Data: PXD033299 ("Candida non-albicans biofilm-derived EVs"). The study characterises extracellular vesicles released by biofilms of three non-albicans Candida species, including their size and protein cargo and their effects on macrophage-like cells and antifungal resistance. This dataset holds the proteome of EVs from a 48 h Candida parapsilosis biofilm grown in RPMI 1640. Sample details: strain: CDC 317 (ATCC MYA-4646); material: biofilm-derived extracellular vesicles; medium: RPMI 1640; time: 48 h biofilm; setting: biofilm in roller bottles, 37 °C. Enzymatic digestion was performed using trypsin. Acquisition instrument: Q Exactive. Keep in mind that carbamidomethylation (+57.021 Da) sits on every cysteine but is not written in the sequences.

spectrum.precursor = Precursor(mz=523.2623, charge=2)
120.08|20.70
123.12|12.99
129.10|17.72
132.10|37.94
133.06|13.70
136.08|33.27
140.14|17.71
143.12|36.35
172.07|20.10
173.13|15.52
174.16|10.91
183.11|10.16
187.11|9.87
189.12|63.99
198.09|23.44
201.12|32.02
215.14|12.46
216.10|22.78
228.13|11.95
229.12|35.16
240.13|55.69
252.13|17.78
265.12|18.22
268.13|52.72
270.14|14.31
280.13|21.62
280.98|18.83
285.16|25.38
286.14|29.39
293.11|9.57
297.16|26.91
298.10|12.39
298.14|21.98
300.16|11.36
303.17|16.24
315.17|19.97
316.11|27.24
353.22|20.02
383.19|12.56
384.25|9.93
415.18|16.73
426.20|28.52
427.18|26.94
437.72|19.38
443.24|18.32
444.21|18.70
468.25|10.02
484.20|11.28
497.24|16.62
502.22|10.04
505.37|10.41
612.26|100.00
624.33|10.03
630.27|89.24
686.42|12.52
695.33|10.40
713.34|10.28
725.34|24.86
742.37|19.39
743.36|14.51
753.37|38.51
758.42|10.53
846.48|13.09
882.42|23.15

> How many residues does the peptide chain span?
10 residues.

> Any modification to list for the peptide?
No reportable modification.

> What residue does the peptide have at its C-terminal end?
Leucine or isoleucine, symbol L/I.

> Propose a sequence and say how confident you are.
1. QSVEADINGL 0.99

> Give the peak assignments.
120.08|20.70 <?>
123.12|12.99 <?>
129.10|17.72 <?>
132.10|37.94 <y(1)>
133.06|13.70 <?>
136.08|33.27 <?>
140.14|17.71 <?>
143.12|36.35 <?>
172.07|20.10 <NG internal>
173.13|15.52 <?>
174.16|10.91 <?>
183.11|10.16 <?>
187.11|9.87 <SV internal>
189.12|63.99 <y(2)>
198.09|23.44 <b(2)-18>
201.12|32.02 <VE-28 internal>
215.14|12.46 <?>
216.10|22.78 <b(2)>
228.13|11.95 <IN internal>
229.12|35.16 <VE internal>
240.13|55.69 <?>
252.13|17.78 <?>
265.12|18.22 <?>
268.13|52.72 <?>
270.14|14.31 <?>
280.13|21.62 <?>
280.98|18.83 <?>
285.16|25.38 <y(3)-18>
286.14|29.39 <y(3)-17>
293.11|9.57 <?>
297.16|26.91 <b(3)-18>
298.10|12.39 <EAD-18 internal>
298.14|21.98 <b(3)-17>
300.16|11.36 <VEA internal>
303.17|16.24 <y(3)>
315.17|19.97 <b(3)>
316.11|27.24 <EAD internal>
353.22|20.02 <?>
383.19|12.56 <?>
384.25|9.93 <?>
415.18|16.73 <VEAD internal>
426.20|28.52 <b(4)-18>
427.18|26.94 <b(4)-17>
437.72|19.38 <?>
443.24|18.32 <?>
444.21|18.70 <b(4)>
468.25|10.02 <?>
484.20|11.28 <?>
497.24|16.62 <b(5)-18>
502.22|10.04 <?>
505.37|10.41 <?>
612.26|100.00 <b(6)-18>
624.33|10.03 <?>
630.27|89.24 <b(6)>
686.42|12.52 <?>
695.33|10.40 <?>
713.34|10.28 <y(7)-18>
725.34|24.86 <b(7)-18>
742.37|19.39 <?>
743.36|14.51 <b(7)>
753.37|38.51 <?>
758.42|10.53 <?>
846.48|13.09 <?>
882.42|23.15 <?>

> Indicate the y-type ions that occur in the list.
y1, y2 and y3.